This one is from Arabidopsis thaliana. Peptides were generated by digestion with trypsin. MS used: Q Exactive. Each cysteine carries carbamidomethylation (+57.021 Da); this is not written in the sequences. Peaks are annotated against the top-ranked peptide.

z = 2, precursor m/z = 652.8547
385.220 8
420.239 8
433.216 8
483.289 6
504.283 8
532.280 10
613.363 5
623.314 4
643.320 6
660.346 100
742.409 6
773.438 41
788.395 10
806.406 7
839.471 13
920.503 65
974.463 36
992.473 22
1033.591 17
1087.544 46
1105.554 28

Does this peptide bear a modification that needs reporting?
No.

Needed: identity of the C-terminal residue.
Tyrosine, i.e. Y.

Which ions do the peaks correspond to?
{"504.283": "a5", "532.280": "b5", "643.320": "y5-NH3", "660.346": "y5", "742.409": "b7", "773.438": "y6", "920.503": "y7", "1033.591": "y8"}

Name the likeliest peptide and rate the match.
GDVLFLPQRPY
Certainty: 99%

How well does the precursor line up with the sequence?
Error +1.8 ppm vs. calculated m/z 652.8535.